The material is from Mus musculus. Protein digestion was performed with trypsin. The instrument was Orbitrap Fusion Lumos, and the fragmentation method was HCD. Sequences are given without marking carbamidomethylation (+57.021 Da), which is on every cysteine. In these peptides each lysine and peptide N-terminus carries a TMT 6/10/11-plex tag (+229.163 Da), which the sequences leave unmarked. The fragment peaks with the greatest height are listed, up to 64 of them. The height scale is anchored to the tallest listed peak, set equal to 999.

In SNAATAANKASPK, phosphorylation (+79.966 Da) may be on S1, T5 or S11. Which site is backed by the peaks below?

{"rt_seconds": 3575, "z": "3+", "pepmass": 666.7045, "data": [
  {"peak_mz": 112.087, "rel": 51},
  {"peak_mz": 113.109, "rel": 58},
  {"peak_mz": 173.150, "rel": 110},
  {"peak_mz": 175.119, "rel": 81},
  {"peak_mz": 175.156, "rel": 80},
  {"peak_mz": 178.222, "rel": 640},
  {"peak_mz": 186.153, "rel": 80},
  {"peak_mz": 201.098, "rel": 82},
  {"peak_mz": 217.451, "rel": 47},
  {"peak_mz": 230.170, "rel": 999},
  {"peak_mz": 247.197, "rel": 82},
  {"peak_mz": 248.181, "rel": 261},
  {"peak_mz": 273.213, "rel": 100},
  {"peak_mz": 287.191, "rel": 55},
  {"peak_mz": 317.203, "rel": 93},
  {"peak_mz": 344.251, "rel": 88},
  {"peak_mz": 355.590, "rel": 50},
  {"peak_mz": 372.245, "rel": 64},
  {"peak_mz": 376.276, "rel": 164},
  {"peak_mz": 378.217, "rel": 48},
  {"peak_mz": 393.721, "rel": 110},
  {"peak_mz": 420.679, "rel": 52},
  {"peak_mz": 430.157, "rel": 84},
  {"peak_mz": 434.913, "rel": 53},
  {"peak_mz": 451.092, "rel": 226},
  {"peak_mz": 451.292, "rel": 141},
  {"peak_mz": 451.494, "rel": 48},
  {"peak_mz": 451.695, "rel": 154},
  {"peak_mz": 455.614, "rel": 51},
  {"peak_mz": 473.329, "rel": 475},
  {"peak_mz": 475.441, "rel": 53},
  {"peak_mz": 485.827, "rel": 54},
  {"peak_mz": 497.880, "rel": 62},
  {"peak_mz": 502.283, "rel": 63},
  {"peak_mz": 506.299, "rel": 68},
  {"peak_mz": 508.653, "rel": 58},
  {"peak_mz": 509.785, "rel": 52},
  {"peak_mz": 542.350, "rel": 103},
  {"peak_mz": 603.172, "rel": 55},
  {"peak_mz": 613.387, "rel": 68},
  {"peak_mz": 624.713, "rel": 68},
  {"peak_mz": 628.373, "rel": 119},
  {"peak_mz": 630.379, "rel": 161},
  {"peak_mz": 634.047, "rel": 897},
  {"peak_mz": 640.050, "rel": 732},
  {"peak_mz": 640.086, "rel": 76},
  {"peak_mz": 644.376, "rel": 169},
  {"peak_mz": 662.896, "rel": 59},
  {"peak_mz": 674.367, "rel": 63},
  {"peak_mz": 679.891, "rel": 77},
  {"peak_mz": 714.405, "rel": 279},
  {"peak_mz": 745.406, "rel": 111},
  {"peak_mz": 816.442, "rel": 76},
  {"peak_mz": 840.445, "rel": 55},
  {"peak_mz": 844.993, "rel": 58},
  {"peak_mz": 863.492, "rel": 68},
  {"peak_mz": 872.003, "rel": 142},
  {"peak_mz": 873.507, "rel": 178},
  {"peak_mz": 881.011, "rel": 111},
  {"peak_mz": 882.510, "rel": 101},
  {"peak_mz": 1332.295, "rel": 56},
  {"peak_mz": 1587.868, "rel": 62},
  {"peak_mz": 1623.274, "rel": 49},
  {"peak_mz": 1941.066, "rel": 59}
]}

The site of modification is S11; the peptide is SNAATAANKAS(+79.97)PK. On the basis of b9²⁺ at 644.376, b10²⁺ at 679.891 and b6 at 745.406, the site that fits is S11, not T5. The ions b1 at 317.203, b9²⁺ at 644.376 and b6 at 745.406 fit S11 and not S1.

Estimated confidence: 99%
Peak labels:
mz,ion
230.170,whole tag
317.203,b1
376.276,y1
473.329,y2
485.827,y5-H3PO4²⁺
502.283,b3
542.350,y3-H3PO4
613.387,y4-H3PO4
634.047,precursor-H3PO4³⁺
644.376,b9²⁺
674.367,b5
679.891,b10²⁺
714.405,b11-H3PO4²⁺
745.406,b6
816.442,b7